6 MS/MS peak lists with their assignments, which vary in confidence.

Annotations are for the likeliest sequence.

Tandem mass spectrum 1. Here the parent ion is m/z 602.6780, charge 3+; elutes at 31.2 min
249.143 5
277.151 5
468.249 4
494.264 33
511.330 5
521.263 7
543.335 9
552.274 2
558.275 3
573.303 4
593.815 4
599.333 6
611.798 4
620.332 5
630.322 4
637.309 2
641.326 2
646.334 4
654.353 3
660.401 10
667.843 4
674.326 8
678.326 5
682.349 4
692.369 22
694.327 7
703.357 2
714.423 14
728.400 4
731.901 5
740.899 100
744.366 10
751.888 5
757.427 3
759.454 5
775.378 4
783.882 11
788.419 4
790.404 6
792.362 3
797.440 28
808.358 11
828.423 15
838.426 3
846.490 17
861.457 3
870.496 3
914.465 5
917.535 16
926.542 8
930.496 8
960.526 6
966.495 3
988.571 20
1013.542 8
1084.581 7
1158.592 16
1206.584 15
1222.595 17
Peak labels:
y5	521.263
y6	620.332
y8	828.423
y9	1013.542
y10	1084.581
y11 2+	599.333
y13 2+	692.369
y14 2+	740.899
y14 3+	494.264
y15 2+	797.440
y7-NH3	674.326
y14-H2O 2+	731.901
y15-H2O 2+	788.419
PGELA internal	468.249
Putative IDs:
- LVLPGELAK[Carbamidomethyl]HAVSEGTK (0.75)
- something unlisted (0.25)
Precursor neutral mass: 1805.012 Da

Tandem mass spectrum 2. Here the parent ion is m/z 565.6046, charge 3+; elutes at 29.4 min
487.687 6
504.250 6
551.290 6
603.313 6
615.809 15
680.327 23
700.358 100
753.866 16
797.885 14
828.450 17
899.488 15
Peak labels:
y5	603.313
y6	700.358
y7	828.450
y8	899.488
y9 2+	551.290
y10 2+	615.809
y11 2+	680.327
y12 2+	753.866
Putative IDs:
- TSFEEW[Oxidation]AKPGHFSR (0.90)
Calculated mass: 1693.7849 Da | Intensity explained: 89% | Bonds covered: 8 of 13 | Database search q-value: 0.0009 | Precursor neutral mass: 1693.792 Da

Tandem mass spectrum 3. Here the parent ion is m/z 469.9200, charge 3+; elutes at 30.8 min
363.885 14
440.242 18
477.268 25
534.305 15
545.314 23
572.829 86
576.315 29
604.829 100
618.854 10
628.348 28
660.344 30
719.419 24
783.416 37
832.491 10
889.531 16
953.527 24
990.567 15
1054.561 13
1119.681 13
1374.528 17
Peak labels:
y6	783.416
y8	953.527
y8 2+	477.268
y9	1054.561
y10 2+	576.315
y11 2+	604.829
y4-CH4SO	534.305
y6-CH4SO	719.419
y7-NH3 2+	440.242
y8-CH4SO	889.531
y11-CH4SO 2+	572.829
y12-NH3 2+	660.344
Putative IDs:
- AQGPTGLGKYLM[Oxidation]R (0.90)
Calculated mass: 1406.7340 Da | Intensity explained: 76% | Bonds covered: 5 of 12 | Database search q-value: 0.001 | Precursor neutral mass: 1406.738 Da

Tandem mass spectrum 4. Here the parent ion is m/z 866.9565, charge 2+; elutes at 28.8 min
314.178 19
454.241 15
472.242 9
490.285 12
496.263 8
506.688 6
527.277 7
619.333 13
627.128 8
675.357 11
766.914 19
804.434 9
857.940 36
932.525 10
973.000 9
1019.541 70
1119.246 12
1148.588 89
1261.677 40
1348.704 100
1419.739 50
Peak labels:
y4	490.285
y5	619.333
y8	1019.541
y9	1148.588
y10	1261.677
y11	1348.704
y12	1419.739
y13 2+	766.914
b5	472.242
Putative IDs:
- EALASLESQK[Carbamidomethyl]EETIK (0.70)
- something unlisted (0.30)
Precursor neutral mass: 1731.898 Da

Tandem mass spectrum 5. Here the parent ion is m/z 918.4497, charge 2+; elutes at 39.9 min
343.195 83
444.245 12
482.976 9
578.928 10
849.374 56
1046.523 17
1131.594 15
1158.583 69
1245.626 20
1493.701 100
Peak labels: none
Putative IDs: no confident match
Precursor neutral mass: 1834.885 Da

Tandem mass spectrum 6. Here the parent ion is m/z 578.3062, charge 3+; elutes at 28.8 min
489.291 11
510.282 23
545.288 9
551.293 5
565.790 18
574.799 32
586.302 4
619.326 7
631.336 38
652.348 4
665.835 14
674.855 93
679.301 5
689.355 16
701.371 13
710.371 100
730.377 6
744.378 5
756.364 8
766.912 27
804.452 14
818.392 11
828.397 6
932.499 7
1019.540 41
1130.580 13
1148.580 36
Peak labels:
y5	619.326
y6	804.452
y7	932.499
y8	1019.540
y8 2+	510.282
y9	1148.580
y9 2+	574.799
y10 2+	631.336
y11 2+	674.855
y12 2+	710.371
y13 2+	766.912
y9-H2O	1130.580
y9-H2O 2+	565.790
y11-H2O 2+	665.835
y12-H2O 2+	701.371
Putative IDs:
- EALASLESQK[Carbamidomethyl]EETIK (0.65)
- something unlisted (0.35)
Precursor neutral mass: 1731.897 Da

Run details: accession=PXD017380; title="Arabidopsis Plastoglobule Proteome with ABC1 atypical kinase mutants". The sample material stems from Arabidopsis thaliana. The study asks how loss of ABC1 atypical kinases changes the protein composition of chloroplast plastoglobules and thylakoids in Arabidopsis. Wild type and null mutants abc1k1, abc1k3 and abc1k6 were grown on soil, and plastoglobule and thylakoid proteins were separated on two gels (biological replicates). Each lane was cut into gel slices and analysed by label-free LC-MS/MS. Thylakoids pelleted from leaf homogenate; plastoglobules released by sonication and floated on sucrose, lyophilized; SDS-PAGE, lanes cut into 7 or 9 slices, in-gel trypsin digestion; label-free nano-LC-MS/MS on Q Exactive. Digest: trypsin. Which instrument? Q Exactive.